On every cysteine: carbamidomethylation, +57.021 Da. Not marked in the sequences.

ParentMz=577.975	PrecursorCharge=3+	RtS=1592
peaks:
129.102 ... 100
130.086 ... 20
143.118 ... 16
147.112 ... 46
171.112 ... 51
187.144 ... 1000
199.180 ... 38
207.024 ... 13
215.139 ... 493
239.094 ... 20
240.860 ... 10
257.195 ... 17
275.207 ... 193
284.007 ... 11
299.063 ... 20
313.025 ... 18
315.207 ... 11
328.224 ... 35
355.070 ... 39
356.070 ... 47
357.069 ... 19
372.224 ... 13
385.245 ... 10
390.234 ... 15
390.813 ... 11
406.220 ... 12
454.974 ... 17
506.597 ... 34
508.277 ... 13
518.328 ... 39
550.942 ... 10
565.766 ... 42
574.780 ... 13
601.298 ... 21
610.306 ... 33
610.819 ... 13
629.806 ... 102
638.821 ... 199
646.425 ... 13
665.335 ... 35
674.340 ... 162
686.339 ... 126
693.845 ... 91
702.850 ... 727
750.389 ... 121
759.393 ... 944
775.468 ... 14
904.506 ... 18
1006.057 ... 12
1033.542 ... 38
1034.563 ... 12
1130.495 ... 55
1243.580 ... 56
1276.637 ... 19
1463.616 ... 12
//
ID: TLLGAGGEEEEKKDKK
Confidence in the match: very strong
Close rivals: nothing close
Formula: C73H126N20O28 | Calculated mass: 1730.9050 Da | Measured neutral mass: 1730.903 Da | Residues the ladder does not order: T1-L2, G7-E8
Ions assigned: [(129.10, "y1-H2O"), (130.09, "y1-NH3"), (143.12, "internal LG-CO"), (147.11, "y1"), (171.11, "internal LG"), (187.14, "a2"), (215.14, "b2"), (257.20, "y2-H2O"), (275.21, "y2"), (328.22, "b3"), (372.22, "y3-H2O"), (385.25, "b4"), (390.23, "y3"), (506.60, "y14^3"), (508.28, "y8-H2O^2"), (518.33, "y4"), (610.31, "y10^2"), (638.82, "y11^2"), (646.43, "y5"), (665.34, "y12-H2O^2"), (674.34, "y12^2"), (693.85, "y13-H2O^2"), (702.85, "y13^2"), (750.39, "y14-H2O^2"), (759.39, "y14^2"), (775.47, "y6"), (904.51, "y7"), (1033.54, "y8"), (1276.64, "y11")]

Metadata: Sample species: Homo sapiens. These are HCD spectra.